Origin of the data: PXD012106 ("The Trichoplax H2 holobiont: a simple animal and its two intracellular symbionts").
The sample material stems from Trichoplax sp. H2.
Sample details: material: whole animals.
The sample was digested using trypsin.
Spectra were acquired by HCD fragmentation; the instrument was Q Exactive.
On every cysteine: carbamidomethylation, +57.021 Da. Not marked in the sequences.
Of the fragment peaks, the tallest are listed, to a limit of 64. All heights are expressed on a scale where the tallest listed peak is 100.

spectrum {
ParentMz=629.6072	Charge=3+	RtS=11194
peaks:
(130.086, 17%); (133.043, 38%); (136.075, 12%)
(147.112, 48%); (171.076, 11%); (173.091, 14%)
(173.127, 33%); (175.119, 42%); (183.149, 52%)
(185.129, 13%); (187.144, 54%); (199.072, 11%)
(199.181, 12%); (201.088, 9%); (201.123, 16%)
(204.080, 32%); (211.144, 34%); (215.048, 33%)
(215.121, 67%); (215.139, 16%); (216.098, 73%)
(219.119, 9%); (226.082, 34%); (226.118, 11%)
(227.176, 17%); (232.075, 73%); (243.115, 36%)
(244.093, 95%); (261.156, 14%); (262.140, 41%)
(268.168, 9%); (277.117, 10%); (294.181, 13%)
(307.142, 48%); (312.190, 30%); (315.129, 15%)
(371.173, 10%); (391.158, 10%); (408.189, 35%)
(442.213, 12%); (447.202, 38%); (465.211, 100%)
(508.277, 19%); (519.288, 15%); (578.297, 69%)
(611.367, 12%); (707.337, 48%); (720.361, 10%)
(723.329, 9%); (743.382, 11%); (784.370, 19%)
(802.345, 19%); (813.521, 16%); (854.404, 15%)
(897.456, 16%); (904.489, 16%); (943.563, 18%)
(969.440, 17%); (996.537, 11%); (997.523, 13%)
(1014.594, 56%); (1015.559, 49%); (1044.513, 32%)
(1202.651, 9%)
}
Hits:
  ACPLTTNCDFEIGTCK | secure, 99%
Mods: only the fixed ones; Chemical formula: C77H123N21O28S3; Precursor mass error: -0.6 ppm; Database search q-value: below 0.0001; Protein: MAM domain-containing protein (TRIADDRAFT_64188, B3S5U0); Residues: 175-190; Neutral mass: 1885.800 Da
What each peak is: y1 (147.11), y2 (307.14), y3 (408.19), y4 (465.21), y5 (578.30), y6 (707.34), y7 (854.40), y8 (969.44), b2 (232.08), b4 (442.21), y1-17 (130.09), y3-17 (391.16), y4-18 (447.20), a2 (204.08), internal-PLT-18 (294.18), internal-PLT (312.19), internal-CPL (371.17), immonium C(cam) (133.04)